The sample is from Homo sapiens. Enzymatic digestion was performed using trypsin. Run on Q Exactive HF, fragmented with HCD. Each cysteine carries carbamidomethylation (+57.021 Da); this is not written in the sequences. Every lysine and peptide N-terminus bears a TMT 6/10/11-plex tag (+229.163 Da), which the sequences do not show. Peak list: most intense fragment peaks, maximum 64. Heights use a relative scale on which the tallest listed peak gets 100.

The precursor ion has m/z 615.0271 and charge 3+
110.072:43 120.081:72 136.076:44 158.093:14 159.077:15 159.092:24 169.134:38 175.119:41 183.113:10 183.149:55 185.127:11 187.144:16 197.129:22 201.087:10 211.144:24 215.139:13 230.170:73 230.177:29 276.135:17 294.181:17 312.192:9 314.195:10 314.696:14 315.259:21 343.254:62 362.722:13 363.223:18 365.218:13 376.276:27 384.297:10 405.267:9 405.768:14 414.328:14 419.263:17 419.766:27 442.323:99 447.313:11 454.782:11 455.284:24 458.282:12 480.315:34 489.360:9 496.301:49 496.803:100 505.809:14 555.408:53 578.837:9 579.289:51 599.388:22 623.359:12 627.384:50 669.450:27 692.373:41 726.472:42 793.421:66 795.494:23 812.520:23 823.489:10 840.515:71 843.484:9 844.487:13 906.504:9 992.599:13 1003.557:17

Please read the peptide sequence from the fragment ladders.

The precursor is at m/z 615.0271, its charge is 3+, and its neutral mass is 1842.059 Da.

y ions, from the C-terminus, starting at water plus a proton (19.018):
y1 175.119: +156.101 = R
y 579.289: +404.170 = a gap of unknown composition
y 692.373: +113.084 = L/I
y 793.421: +101.048 = T
y 906.504: +113.083 = L/I
y 1003.557: +97.053 = P
Beyond the last y ion, up to the whole peptide (MH+): 839.51 = a gap of unknown composition

The b series goes from the N-terminus, and its starting value is a proton (1.007):
b1 343.254: +342.247 = L/I with the terminal +229.16
b2 442.323: +99.069 = V
b3 555.408: +113.085 = L/I
b4 669.450: +114.042 = N
b5 726.472: +57.022 = G
b6 840.515: +114.043 = N

From these steps alone: LVLNGNPLTL[404.170 Da]R. L stands for leucine or isoleucine, which have the same mass.

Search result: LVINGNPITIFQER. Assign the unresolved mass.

The gap of 404.170 is FQE, calculated 404.170.
Whole peptide: calculated 1842.057 Da, measured 1842.059.

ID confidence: 0.99
Fragment ions: 120.081 (F immonium), 158.093 (y1-17), 175.119 (y1), 230.170 (cleaved tag), 294.181 (int. PIT-18), 312.192 (int. PIT), 315.259 (a1), 343.254 (b1), 414.328 (a2), 442.323 (b2), 555.408 (b3), 579.289 (y4), 669.450 (b4), 692.373 (y5), 726.472 (b5), 793.421 (y6), 812.520 (a6), 823.489 (b6-17), 840.515 (b6), 906.504 (y7), 1003.557 (y8)